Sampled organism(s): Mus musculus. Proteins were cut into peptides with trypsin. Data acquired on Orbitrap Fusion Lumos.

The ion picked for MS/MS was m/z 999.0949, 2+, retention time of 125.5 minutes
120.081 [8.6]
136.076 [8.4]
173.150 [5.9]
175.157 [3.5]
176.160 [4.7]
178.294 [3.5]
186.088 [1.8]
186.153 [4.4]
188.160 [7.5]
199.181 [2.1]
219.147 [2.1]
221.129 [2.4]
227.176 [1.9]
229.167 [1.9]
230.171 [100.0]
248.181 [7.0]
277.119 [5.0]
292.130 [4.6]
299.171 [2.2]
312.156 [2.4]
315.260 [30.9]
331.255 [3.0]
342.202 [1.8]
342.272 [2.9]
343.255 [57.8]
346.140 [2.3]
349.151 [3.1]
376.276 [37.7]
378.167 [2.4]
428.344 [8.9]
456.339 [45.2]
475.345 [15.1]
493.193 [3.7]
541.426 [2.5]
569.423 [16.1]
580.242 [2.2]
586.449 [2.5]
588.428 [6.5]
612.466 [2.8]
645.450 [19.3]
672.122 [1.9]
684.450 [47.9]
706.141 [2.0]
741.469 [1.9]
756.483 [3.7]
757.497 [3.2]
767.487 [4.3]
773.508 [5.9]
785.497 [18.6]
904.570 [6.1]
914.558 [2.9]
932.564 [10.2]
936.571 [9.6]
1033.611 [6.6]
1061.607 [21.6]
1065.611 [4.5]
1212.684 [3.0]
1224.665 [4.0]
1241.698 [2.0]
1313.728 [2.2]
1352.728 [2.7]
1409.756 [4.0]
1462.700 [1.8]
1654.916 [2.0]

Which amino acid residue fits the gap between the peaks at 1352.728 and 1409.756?
Subtraction gives 57.028, which matches the residue mass of glycine (G) (57.021).

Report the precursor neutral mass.
That works out to 1996.175 Da: (m/z − 1.00728) × 2.

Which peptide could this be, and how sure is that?
  [TMT6plex]-LLLDTFEYQGLVK[TMT6plex] (99%)

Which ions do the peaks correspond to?
120.081 [immonium F]; 136.076 [immonium Y]; 186.088 [int. QG]; 199.181 [int. LL-CO]; 227.176 [int. LL]; 230.171 [whole tag]; 277.119 [int. FE]; 292.130 [int. YQ]; 299.171 [int. QGL]; 315.260 [a_1]; 342.202 [int. LLD]; 343.255 [b_1]; 349.151 [int. YQG]; 376.276 [y_1]; 378.167 [int. TFE]; 428.344 [a_2]; 456.339 [b_2]; 475.345 [y_2]; 493.193 [int. DTFE]; 541.426 [a_3]; 569.423 [b_3]; 588.428 [y_3]; 645.450 [y_4]; 684.450 [b_4]; 756.483 [y_5-NH3]; 757.497 [a_5]; 767.487 [b_5-H2O]; 773.508 [y_5]; 785.497 [b_5]; 904.570 [a_6]; 914.558 [b_6-H2O]; 932.564 [b_6]; 936.571 [y_6]; 1033.611 [a_7]; 1061.607 [b_7]; 1065.611 [y_7]; 1212.684 [y_8]; 1224.665 [b_8]; 1313.728 [y_9]; 1352.728 [b_9]; 1409.756 [b_10]; 1654.916 [y_12]

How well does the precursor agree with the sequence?
The computed m/z is 999.0898; the error is therefore +5.1 ppm.

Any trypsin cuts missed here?
It has none.

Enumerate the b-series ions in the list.
b1, b2, b3, b4, b5, b6, b7, b8, b9 and b10.